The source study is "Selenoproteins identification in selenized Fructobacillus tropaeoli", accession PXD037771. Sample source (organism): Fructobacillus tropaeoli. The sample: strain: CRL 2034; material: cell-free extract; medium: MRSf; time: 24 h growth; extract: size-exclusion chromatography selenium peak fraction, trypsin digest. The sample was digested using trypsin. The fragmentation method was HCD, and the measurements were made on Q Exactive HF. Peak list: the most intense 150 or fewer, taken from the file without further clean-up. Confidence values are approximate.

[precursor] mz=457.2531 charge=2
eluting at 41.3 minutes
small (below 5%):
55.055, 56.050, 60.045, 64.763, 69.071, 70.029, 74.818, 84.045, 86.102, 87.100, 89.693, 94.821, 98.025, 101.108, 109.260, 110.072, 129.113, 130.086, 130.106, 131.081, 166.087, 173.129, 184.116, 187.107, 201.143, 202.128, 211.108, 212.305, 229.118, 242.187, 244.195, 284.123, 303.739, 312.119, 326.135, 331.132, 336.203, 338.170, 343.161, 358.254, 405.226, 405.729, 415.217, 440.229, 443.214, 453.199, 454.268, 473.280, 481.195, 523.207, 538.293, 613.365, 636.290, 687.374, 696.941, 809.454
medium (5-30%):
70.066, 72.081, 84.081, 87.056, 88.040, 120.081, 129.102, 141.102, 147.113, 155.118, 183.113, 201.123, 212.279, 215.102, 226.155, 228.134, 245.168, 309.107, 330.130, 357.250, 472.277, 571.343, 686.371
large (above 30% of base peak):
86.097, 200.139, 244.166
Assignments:
* 200.139 = a2
* 244.166 = y2
* 86.097 = imm. L/I
* 330.130 = DVD internal
* 88.040 = imm. D
* 129.102 = y1-H2O
* 70.066 = imm. P
* 686.371 = y6
* 147.113 = y1
* 84.081 = imm. K-NH3
* 226.155 = y2-H2O
* 72.081 = imm. V
* 201.123 = ID-CO internal
* 87.056 = a1
* 228.134 = b2
* 215.102 = DV internal
* 357.250 = y3
* 245.168 = y2 iso1
* 571.343 = y5
* 472.277 = y4
* 201.143 = a2 iso1
* 187.107 = DV-CO internal
* 87.100 = imm. L/I iso1
* 130.086 = y1-NH3
* 101.108 = imm. K
* 443.214 = IDVD internal
* 687.374 = y6 iso1
* 331.132 = DVD internal iso1
* 343.161 = b3
* 229.118 = ID internal
* 211.108 = b2-NH3
* 358.254 = y3 iso1
* 454.268 = y4-H2O
* 473.280 = y4 iso1
* 130.106 = y1-H2O iso1
* 326.135 = b3-NH3
* 202.128 = ID-CO internal iso1
Likeliest peptide: NIDVDIPK, probability 0.99
Modifications: none
Calculated mass: 912.4916 Da
Precursor error: +0.0 ppm
Share of listed intensity explained: 78%
Bonds covered: 6 of 7
Measured neutral mass: 912.492 Da